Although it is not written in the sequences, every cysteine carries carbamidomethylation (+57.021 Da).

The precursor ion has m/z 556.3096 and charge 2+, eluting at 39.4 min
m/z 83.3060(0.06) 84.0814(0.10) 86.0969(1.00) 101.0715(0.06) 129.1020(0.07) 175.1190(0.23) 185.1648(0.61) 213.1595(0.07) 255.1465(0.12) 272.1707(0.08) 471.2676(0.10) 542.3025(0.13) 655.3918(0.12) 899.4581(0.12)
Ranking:
* VIDELAAQPR: almost certain, 99%
Modifications: none
Formula: C48H82N14O16
Calculated mass: 1110.6033 Da
Error: +1.2 ppm
Bond coverage: 6 of 9
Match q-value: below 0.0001
Residues whose order the peaks leave open: V1-I2, D3-E4, A7-Q8
Peak labels: [(86.0969, "imm. L/I"), (101.0715, "imm. Q"), (175.1190, "y1"), (185.1648, "a2"), (213.1595, "b2"), (255.1465, "y2-NH3"), (272.1707, "y2"), (471.2676, "y4"), (542.3025, "y5"), (655.3918, "y6"), (899.4581, "y8")]

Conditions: The sample analysed here came from Microbacterium sp. LEw-1055. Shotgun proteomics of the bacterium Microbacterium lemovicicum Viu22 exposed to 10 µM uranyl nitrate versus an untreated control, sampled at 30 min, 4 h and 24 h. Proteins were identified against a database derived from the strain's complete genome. Sample details: strain: Viu22. The proteins were cleaved with trypsin. Run on Q Exactive HF.